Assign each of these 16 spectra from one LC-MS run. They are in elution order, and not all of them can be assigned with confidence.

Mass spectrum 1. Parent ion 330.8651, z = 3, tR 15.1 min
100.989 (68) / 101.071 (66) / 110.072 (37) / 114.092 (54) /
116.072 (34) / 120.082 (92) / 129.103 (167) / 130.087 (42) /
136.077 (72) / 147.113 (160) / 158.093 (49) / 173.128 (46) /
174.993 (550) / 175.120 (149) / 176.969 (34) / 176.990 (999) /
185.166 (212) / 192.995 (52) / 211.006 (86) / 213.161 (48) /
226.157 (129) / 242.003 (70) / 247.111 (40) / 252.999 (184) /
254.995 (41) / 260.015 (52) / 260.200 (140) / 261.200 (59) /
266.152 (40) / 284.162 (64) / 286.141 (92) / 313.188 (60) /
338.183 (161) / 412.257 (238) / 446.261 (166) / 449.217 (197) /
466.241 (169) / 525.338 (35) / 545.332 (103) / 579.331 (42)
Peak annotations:
ion	m/z
y1	175.120
y2	338.183
y3	466.241
y4	579.331
b2	226.157
b3	313.188
b4	412.257
b5	525.338
y1-17	158.093
y3-17	449.217
int PSV-18	266.152
int PSV	284.162
imm(Q)	101.071
imm(Y)	136.077
First choice: KPSVLQYR
Assignment confidence: confident, 99%
Could also be: none in contention
Elemental formula: C45H75N13O12
Theoretical neutral mass: 989.5658 Da
Share of listed intensity explained: 29%
Bond coverage: 6 of 7
Observed mass: 989.573 Da

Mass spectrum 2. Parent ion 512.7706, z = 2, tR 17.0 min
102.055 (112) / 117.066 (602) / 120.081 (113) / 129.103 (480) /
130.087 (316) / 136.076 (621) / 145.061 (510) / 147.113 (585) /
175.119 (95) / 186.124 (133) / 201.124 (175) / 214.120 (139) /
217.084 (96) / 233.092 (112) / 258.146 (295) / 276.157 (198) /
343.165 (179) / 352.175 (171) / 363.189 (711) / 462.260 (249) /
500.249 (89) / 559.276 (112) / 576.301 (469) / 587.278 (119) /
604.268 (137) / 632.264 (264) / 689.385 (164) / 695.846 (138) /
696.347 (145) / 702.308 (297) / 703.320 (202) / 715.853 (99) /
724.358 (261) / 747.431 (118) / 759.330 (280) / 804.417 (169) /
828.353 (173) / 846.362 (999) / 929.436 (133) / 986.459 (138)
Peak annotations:
ion	m/z
y1	147.113
y7	747.431
y1-18	129.103
y1-17	130.087
y4-17^2	201.124
imm(E)	102.055
imm(Y)	136.076
First choice: YNSELVATK
Assignment confidence: probable, 90%
Could also be: none in contention
Elemental formula: C45H73N11O16
Theoretical neutral mass: 1023.5237 Da
Share of listed intensity explained: 23%
Bond coverage: 2 of 8
Observed mass: 1023.527 Da
Another precursor seems to contribute: SGSDREVDINVSEK (3+), giving b2 145.061, y2 276.157, y3 363.189, y5 576.301, b6 632.264, y6 689.385, b8 846.362

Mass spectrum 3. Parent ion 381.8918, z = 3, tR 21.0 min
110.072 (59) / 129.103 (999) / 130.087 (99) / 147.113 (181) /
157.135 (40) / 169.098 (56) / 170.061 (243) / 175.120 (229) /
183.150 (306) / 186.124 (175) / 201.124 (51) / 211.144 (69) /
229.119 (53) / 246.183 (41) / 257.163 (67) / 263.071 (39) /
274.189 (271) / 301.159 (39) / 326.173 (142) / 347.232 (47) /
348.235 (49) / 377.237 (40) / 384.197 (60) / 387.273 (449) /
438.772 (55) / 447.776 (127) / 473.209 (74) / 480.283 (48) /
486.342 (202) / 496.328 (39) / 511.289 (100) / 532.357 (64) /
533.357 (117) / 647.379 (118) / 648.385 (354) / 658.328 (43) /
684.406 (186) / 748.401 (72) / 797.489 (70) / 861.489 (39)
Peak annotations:
ion	m/z
y1	175.120
y2	274.189
y3	387.273
y4	486.342
y6	748.401
y7	861.489
b2	186.124
b5	511.289
b6	658.328
y2-17	257.163
y6-64	684.406
y7-64	797.489
b2-17	169.098
int PID	326.173
int PIDM[Oxidation]	473.209
First choice: GKPIDM[Oxidation]VIVR
Assignment confidence: confident, 99%
Could also be: none in contention
Elemental formula: C50H90N14O14S
Theoretical neutral mass: 1142.6482 Da
Share of listed intensity explained: 39%
Bond coverage: 8 of 9
Observed mass: 1142.654 Da

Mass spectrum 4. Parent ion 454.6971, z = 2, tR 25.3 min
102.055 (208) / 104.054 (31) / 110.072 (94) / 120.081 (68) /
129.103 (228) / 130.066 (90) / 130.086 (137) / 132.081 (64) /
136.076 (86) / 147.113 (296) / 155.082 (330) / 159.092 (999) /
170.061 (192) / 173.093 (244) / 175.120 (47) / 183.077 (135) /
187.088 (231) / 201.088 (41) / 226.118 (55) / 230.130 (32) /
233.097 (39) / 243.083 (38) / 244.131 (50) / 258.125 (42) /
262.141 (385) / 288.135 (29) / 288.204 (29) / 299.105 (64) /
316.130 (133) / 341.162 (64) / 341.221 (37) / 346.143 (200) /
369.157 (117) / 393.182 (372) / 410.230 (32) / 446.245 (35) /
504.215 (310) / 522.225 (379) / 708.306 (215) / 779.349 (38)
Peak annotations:
ion	m/z
y1	147.113
y2	262.141
y3	393.182
y4	522.225
y5	708.306
y6	779.349
b2	201.088
y1-18	129.103
y1-17	130.086
y2-18	244.131
y4-18	504.215
y5-17^2	346.143
b2-18	183.077
b3-18	369.157
a1	102.055
a2	173.093
int AW-28	230.130
int AW	258.125
int WE-28	288.135
int WE	316.130
imm(M)	104.054
imm(W)	159.092
First choice: EAWEMDK
Assignment confidence: confident, 99%
Could also be: none in contention
Elemental formula: C39H57N9O14S
Theoretical neutral mass: 907.3746 Da
Share of listed intensity explained: 74%
Bond coverage: 6 of 6
Observed mass: 907.380 Da

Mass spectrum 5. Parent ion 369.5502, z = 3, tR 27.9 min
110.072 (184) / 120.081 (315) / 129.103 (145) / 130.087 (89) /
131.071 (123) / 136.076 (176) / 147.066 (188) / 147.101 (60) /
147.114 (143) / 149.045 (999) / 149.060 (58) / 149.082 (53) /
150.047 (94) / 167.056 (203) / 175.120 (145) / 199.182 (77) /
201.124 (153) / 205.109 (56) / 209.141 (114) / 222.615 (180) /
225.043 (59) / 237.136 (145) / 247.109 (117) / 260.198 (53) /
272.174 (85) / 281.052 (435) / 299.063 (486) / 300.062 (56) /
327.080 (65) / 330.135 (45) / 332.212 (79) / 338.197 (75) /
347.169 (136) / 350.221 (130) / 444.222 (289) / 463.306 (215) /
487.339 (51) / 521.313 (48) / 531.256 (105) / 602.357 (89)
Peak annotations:
ion	m/z
y1	175.120
y3	347.169
y4	444.222
y4^2	222.615
y5	531.256
b2	237.136
b3	350.221
b4	463.306
b6^2	332.212
a2	209.141
imm(H)	110.072
First choice: HVLLLSPGDR
Assignment confidence: confident, 99%
Could also be: none in contention
Elemental formula: C49H83N15O14
Theoretical neutral mass: 1105.6244 Da
Share of listed intensity explained: 27%
Bond coverage: 7 of 9
Observed mass: 1105.629 Da

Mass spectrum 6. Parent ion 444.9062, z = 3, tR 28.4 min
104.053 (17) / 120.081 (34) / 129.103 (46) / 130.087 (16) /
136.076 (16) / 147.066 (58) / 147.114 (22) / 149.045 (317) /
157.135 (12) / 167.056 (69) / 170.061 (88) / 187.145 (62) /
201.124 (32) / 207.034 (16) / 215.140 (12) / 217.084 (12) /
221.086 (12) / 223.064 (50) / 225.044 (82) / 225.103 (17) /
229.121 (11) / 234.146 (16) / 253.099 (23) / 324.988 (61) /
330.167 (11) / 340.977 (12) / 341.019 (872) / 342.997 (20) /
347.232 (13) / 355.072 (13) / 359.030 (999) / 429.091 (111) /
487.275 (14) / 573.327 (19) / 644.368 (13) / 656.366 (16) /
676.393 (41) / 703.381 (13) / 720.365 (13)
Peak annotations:
ion	m/z
y1	147.114
y9^2	487.275
b2	229.121
y1-18	129.103
y1-17	130.087
a2	201.124
imm(M)	104.053
imm(Y)	136.076
First choice: DLMPGNKPYIGK
Assignment confidence: probable, 90%
Could also be: none in contention
Elemental formula: C60H97N15O17S
Theoretical neutral mass: 1331.6908 Da
Share of listed intensity explained: 5%
Bond coverage: 3 of 11
Observed mass: 1331.697 Da

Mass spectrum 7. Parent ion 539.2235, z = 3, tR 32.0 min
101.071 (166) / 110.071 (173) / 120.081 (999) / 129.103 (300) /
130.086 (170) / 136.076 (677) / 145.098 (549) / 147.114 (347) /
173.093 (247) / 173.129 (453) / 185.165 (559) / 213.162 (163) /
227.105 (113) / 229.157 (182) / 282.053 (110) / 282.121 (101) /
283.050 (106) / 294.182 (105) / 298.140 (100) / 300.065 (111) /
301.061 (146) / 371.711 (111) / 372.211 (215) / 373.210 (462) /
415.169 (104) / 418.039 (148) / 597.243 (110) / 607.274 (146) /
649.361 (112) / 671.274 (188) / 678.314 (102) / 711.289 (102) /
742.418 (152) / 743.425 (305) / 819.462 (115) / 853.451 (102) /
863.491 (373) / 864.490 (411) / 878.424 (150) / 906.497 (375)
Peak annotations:
ion	m/z
y1	147.114
y2	294.182
y5	671.274
b3	282.121
b5	597.243
b6	711.289
y1-18	129.103
y1-17	130.086
y5-64	607.274
y6-64	678.314
imm(H)	110.071
imm(F)	120.081
imm(Y)	136.076
First choice: SGHWENYADDM[Oxidation]FK
Assignment confidence: confident, 99%
Could also be: none in contention
Elemental formula: C71H94N18O24S
Theoretical neutral mass: 1614.6409 Da
Share of listed intensity explained: 36%
Bond coverage: 6 of 12
Observed mass: 1614.649 Da

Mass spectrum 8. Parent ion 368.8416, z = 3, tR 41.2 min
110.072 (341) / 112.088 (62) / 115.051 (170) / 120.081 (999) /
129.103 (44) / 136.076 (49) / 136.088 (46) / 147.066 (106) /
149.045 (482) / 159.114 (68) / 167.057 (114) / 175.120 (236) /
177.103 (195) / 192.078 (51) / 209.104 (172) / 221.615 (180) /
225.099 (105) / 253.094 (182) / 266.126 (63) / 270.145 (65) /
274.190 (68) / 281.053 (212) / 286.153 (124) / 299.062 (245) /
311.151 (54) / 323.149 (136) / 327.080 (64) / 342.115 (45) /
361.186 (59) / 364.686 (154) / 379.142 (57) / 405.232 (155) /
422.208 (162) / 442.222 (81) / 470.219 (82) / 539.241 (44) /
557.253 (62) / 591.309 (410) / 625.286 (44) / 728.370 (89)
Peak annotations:
ion	m/z
y1	175.120
y2	274.190
y3	405.232
y4	591.309
y5	728.370
y5^2	364.686
y6^2	422.208
b2	115.051
int DH-28	225.099
int DH	253.094
imm(H)	110.072
imm(R-17)	112.088
imm(F)	120.081
First choice: GGFDHWMVR
Assignment confidence: confident, 99%
Could also be: none in contention
Elemental formula: C50H69N15O12S
Theoretical neutral mass: 1103.4971 Da
Share of listed intensity explained: 52%
Bond coverage: 7 of 8
Observed mass: 1103.503 Da

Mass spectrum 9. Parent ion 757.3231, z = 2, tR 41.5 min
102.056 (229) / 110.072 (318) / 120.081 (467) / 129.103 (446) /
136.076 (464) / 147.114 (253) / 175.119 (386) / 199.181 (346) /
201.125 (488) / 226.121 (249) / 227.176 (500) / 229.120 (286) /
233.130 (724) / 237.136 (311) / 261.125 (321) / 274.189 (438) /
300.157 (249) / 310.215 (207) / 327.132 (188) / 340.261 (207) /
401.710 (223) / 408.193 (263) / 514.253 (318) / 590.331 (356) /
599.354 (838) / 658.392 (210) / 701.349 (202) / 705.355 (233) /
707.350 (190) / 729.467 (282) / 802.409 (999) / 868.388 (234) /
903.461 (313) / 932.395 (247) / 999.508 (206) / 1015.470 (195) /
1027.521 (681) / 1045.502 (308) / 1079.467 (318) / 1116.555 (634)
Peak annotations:
ion	m/z
y1	147.114
y3	408.193
y7	932.395
y8	1079.467
y1-18	129.103
y7-64	868.388
imm(E)	102.056
imm(F)	120.081
imm(Y)	136.076
First choice: SSPYFTYEMM[Oxidation]NK
Assignment confidence: likely, 80%
Could also be: SSPYFTYEM[Oxidation]MNK - unlikely, 10%
Observed mass: 1512.632 Da

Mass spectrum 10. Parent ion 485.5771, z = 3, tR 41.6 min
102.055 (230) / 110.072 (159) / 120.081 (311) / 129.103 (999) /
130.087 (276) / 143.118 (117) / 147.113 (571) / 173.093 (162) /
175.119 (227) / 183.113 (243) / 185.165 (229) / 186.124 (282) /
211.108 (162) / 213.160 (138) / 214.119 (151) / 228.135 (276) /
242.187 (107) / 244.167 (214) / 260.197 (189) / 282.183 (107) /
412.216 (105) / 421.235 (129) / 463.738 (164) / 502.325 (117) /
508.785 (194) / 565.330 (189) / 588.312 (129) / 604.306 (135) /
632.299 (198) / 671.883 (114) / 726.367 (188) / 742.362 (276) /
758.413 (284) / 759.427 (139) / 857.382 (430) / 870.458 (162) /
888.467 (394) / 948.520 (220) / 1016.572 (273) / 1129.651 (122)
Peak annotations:
ion	m/z
y1	147.113
y6	726.367
y7^2	412.216
b6	632.299
y1-18	129.103
y1-17	130.087
y2-18	186.124
b2-17^2	120.081
a6	604.306
First choice: RVSDSSPPFMFGK
Assignment confidence: probable, 90%
Could also be: none in contention
Elemental formula: C65H99N17O19S
Theoretical neutral mass: 1453.7024 Da
Share of listed intensity explained: 34%
Bond coverage: 3 of 12
Observed mass: 1453.709 Da
Another precursor seems to contribute: LNVLKEQEELIK (3+), giving b2 228.135, y2 260.197, y4 502.325, y6 759.427, y7 888.467, y9 1129.651

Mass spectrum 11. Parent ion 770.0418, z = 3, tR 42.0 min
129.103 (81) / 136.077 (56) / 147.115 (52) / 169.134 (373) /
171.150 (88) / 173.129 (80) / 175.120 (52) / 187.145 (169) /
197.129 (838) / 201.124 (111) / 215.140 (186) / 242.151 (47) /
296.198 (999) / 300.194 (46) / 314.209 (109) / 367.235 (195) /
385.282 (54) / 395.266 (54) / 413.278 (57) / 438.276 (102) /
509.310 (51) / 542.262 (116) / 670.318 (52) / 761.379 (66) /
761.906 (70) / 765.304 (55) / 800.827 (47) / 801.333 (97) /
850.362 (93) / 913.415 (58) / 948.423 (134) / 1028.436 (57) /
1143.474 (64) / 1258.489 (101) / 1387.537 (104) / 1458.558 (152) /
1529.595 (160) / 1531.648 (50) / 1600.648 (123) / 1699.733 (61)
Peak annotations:
ion	m/z
y1	147.115
y4	542.262
y5	670.318
y7	913.415
y8	1028.436
y9	1143.474
y10	1258.489
y11	1387.537
y12	1458.558
y13	1529.595
y13^2	765.304
y14	1600.648
y14^2	800.827
y15	1699.733
y15^2	850.362
y17^2	948.423
b2	215.140
b3	314.209
b4	413.278
y1-18	129.103
b2-18	197.129
b3-18	296.198
b4-18	395.266
a2	187.145
a4	385.282
int TV-28	173.129
int TV	201.124
int VAA	242.151
int TVV	300.194
int PVVA	367.235
int PVVAA	438.276
int PVVAAA	509.310
First choice: ITVVPVVAAAEDDDNEQHEEK
Assignment confidence: confident, 99%
Could also be: none in contention
Elemental formula: C97H154N26O39
Theoretical neutral mass: 2307.0866 Da
Share of listed intensity explained: 84%
Bond coverage: 15 of 20
Observed mass: 2307.104 Da

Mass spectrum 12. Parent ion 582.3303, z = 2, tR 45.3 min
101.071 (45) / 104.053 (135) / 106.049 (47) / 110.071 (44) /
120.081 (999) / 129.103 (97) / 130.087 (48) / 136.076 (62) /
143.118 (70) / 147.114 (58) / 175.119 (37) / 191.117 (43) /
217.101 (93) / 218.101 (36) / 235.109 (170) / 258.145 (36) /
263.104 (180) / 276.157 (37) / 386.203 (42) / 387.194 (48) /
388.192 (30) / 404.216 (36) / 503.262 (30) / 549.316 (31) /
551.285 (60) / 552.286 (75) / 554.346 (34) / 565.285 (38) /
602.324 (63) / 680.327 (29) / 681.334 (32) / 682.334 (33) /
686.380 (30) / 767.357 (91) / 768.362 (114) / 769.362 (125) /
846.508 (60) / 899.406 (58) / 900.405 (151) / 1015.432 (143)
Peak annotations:
ion	m/z
y1	175.119
y8	846.508
a2	143.118
imm(M)	104.053
First choice: GIM[Oxidation]GTLSTIVR
Assignment confidence: possible, 60%
Could also be: none in contention
Observed mass: 1162.646 Da

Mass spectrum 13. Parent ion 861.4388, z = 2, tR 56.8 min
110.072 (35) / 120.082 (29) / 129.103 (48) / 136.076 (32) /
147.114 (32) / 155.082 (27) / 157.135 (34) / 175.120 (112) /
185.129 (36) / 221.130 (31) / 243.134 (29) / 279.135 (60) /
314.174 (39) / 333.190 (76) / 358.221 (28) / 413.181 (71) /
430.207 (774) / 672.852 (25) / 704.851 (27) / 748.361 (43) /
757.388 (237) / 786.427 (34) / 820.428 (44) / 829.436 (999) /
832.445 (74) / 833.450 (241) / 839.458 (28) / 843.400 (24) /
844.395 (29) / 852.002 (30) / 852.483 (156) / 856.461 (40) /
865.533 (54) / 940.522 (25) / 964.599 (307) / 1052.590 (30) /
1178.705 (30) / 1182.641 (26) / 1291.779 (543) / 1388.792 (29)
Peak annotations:
ion	m/z
y1	175.120
y11^2	704.851
b2	185.129
b3	314.174
b8	940.522
b10	1182.641
y11-64^2	672.852
a2	157.135
parent-64^2	829.436
First choice: AIEILRDEIEM[Oxidation]SMR
Assignment confidence: possible, 55%
Could also be: AIEILRDEIEMSM[Oxidation]R - unlikely, 30%
Observed mass: 1720.863 Da

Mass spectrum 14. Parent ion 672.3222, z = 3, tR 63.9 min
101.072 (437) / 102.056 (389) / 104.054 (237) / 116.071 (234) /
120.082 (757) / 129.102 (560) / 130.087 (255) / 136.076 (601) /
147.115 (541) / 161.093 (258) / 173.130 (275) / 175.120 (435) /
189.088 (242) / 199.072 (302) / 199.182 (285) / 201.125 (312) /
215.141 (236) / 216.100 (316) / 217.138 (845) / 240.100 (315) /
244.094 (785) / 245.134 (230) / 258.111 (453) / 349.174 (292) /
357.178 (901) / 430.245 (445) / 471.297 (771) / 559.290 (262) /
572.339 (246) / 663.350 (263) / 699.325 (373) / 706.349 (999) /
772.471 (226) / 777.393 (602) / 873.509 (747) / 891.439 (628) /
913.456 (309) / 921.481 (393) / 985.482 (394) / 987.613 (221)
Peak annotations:
ion	m/z
y1	147.115
y3	349.174
y8	985.482
b2	245.134
y1-18	129.102
y1-17	130.087
a2	217.138
imm(Q)	101.072
imm(E)	102.056
imm(M)	104.054
imm(F)	120.082
First choice: MIEQASEQITQM[Oxidation]FLSDK
Assignment confidence: probable, 90%
Could also be: none in contention
Elemental formula: C85H139N21O31S2
Theoretical neutral mass: 2013.9387 Da
Share of listed intensity explained: 28%
Bond coverage: 4 of 16
Observed mass: 2013.945 Da

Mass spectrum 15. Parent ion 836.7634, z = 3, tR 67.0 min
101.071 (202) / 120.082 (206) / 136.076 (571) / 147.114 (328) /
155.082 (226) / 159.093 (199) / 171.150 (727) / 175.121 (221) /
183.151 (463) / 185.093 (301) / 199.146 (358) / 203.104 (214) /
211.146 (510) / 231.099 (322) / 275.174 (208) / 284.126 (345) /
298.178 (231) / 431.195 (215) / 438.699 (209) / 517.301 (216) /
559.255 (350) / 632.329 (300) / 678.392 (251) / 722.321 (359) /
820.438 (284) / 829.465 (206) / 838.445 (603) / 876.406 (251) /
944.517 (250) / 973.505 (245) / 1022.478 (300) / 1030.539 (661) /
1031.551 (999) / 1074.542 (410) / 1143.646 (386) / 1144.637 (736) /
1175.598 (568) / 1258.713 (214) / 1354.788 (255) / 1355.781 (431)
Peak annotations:
ion	m/z
y1	147.114
y2	275.174
y4	517.301
y5	632.329
y8	973.505
y9	1074.542
y10	1175.598
b2	199.146
a2	171.150
int PGE	284.126
int PGEF	431.195
int PGEFQ	559.255
int PGEFQY	722.321
imm(Q)	101.071
imm(F)	120.082
imm(Y)	136.076
First choice: VVPGEFQYATQITTNNLDELQK
Assignment confidence: probable, 90%
Could also be: none in contention
Elemental formula: C111H174N28O38
Theoretical neutral mass: 2507.2544 Da
Share of listed intensity explained: 39%
Bond coverage: 8 of 21
Observed mass: 2507.268 Da

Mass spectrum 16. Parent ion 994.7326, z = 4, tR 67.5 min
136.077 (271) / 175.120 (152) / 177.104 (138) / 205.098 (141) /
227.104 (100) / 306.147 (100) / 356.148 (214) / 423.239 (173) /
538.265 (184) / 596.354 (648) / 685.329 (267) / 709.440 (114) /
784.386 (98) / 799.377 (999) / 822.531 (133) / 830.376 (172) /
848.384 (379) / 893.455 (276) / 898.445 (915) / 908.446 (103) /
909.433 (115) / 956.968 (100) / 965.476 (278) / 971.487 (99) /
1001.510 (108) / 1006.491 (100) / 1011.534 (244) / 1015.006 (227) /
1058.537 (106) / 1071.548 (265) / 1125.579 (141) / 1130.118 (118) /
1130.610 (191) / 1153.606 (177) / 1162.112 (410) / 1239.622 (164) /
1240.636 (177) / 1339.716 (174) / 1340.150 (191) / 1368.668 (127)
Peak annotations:
ion	m/z
y1	175.120
y3	423.239
y4	538.265
y5	685.329
y6	799.377
y7	898.445
y8	1011.534
y9	1125.579
y10	1239.622
y11	1368.668
b7	848.384
b9	1058.537
b16^2	908.446
b17^2	965.476
b18^2	1015.006
b19^2	1071.548
b7-64	784.386
b7-18	830.376
b11-18	1240.636
b17-17^2	956.968
b18-17^2	1006.491
imm(Y)	136.077
First choice: ESM[Oxidation]ENKLPLSLADKENNVIYSSEENNLVNFDTFR
Assignment confidence: probable, 90%
Could also be: none in contention
Elemental formula: C171H267N45O62S
Theoretical neutral mass: 3974.8844 Da
Share of listed intensity explained: 62%
Bond coverage: 16 of 33
Observed mass: 3974.901 Da

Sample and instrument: Sample origin: Saccharomyces cerevisiae. Recorded for this sample: material: mitochondria; genotype: fmp40 deletion; method: Orbitrap Exploris 480, DDA positive mode. The peptides result from digestion with trypsin. Dissociation method: HCD.